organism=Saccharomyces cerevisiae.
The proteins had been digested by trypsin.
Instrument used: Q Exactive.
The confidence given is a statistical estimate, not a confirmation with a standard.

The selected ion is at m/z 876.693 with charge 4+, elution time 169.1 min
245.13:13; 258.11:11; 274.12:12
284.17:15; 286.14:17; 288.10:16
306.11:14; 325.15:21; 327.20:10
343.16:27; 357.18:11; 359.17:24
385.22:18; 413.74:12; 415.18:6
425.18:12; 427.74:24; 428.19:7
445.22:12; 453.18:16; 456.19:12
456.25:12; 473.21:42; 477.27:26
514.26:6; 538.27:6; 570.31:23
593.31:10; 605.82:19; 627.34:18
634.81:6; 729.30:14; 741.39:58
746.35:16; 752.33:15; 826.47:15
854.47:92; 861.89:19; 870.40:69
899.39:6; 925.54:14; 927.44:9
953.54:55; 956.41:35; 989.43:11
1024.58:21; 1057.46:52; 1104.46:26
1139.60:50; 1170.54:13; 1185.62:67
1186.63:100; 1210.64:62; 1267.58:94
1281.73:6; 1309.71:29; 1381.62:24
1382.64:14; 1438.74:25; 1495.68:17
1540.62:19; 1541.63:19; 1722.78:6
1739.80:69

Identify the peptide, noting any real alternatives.
IRDIENLVADAVEVNIPFNNPITGFC(+45.99)AFTHK, 0.99

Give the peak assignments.
245.13 [PF internal]; 258.11 [ADA internal]; 284.17 [y_2]; 286.14 [VAD internal]; 325.15 [EVN-H2O internal]; 327.20 [NLV internal]; 343.16 [EVN internal]; 357.18 [IEN internal]; 359.17 [PFN internal]; 385.22 [b_3]; 415.18 [DAVE internal]; 427.74 [b_7²⁺]; 456.25 [ENLV internal]; 473.21 [PFNN internal]; 477.27 [b_8²⁺]; 514.26 [RDIE internal]; 570.31 [b_10²⁺]; 605.82 [b_11²⁺]; 627.34 [b_5]; 741.39 [b_6]; 752.33 [y_6]; 826.47 [a_7]; 854.47 [b_7]; 861.89 [y_15-NH3²⁺]; 870.40 [y_15²⁺]; 899.39 [y_7]; 925.54 [a_8]; 953.54 [b_8]; 956.41 [y_8]; 1024.58 [b_9]; 1057.46 [y_9]; 1139.60 [b_10]; 1170.54 [y_10]; 1210.64 [b_11]; 1267.58 [y_11]; 1309.71 [b_12]; 1438.74 [b_13]; 1495.68 [y_13]; 1722.78 [y_15-NH3]; 1739.80 [y_15]